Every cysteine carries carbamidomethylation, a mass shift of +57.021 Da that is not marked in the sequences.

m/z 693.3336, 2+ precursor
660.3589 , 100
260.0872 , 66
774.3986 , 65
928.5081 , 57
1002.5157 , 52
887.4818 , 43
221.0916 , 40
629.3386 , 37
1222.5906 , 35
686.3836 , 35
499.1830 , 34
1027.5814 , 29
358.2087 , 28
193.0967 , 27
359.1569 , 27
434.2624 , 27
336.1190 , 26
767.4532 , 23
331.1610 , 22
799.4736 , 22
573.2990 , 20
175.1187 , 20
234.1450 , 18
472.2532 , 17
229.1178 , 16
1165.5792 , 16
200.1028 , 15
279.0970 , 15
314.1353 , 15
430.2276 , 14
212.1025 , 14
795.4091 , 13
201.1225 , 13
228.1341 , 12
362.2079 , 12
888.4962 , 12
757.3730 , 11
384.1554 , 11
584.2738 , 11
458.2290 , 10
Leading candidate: YGYDINPESISK
Confidence: 99%
Modified residues: none
Molecular formula: C62H92N14O22
Calculated monoisotopic mass: 1384.6511 Da
Precursor error: +1.1 ppm
Intensity explained: 55%
Cleavages seen: 8 of 11
Source protein: prephenate dehydrogenase (tyrA, O67636)
Taxon: Aquifex aeolicus
Measured neutral mass: 1384.653 Da
Specificity: one end was not made by the enzyme
Order not shown by the fragments: P7-E8, S9-I10, S11-K12
Annotated peaks: a2+ at 193.0967, int(SI) at 201.1225, int(NP) at 212.1025, b2+ at 221.0916, int(IN) at 228.1341, int(DI) at 229.1178, y2+ at 234.1450, int(YD) at 279.0970, int(PES) at 314.1353, int(GYD) at 336.1190, b3+ at 384.1554, y4+ at 434.2624, b4+ at 499.1830, y6+ at 660.3589, y7-NH3+ at 757.3730, y7+ at 774.3986, y8+ at 887.4818, y9+ at 1002.5157, y10+ at 1165.5792, y11+ at 1222.5906

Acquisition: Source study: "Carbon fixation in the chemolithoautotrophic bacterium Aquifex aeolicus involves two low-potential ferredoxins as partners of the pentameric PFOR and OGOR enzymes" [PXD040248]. In terms of species, the sample is from Aquifex aeolicus. Sample details: strain: VF5; material: cells; medium: SME mineral medium with thiosulfate under H2/CO2; time: late exponential phase; extract: total protein extract (5% SDS), S-Trap digestion. Digestion: trypsin. Spectra were acquired by HCD fragmentation; the instrument was Q Exactive.